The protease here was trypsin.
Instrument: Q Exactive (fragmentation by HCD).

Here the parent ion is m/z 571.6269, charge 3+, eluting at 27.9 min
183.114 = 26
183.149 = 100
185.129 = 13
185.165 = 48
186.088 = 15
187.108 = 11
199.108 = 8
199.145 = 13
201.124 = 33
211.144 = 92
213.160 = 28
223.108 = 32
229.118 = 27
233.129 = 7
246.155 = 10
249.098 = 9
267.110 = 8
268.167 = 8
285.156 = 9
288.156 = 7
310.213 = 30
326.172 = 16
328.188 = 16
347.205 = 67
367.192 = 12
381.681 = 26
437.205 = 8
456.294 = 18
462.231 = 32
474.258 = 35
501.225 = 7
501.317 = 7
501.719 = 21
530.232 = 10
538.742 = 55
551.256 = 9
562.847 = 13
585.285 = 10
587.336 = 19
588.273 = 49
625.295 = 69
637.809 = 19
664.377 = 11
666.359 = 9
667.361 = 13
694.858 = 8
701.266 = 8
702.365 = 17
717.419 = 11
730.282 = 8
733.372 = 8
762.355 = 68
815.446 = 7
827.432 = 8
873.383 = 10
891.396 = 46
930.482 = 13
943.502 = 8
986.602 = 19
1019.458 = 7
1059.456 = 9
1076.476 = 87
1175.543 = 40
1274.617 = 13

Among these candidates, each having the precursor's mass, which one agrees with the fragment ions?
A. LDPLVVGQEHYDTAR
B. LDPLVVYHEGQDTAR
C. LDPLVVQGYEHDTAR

A, LDPLVVGQEHYDTAR. Matching b and y ions: 16 for A, 11 for B and 12 for C.

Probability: 99%
Assigned peaks:
| m/z | ion |
|---|---|
| 183.149 | int PL-CO |
| 185.165 | int LV-CO |
| 186.088 | int GQ |
| 199.145 | int VV |
| 201.124 | a2 |
| 211.144 | int PL |
| 213.160 | int LV |
| 223.108 | y4-NH3^2 |
| 229.118 | b2 |
| 246.155 | y2 |
| 249.098 | int EH-H2O |
| 267.110 | int EH |
| 285.156 | int VGQ |
| 310.213 | int PLV |
| 326.172 | b3 |
| 347.205 | y3 |
| 381.681 | y6^2 |
| 462.231 | y4 |
| 501.225 | y8-H2O^2 |
| 501.719 | y8-NH3^2 |
| 530.232 | y9-NH3^2 |
| 538.742 | y9^2 |
| 588.273 | y10^2 |
| 625.295 | y5 |
| 637.809 | y11^2 |
| 762.355 | y6 |
| 873.383 | y7-H2O |
| 891.396 | y7 |
| 1019.458 | y8 |
| 1059.456 | y9-NH3 |
| 1076.476 | y9 |
| 1175.543 | y10 |
| 1274.617 | y11 |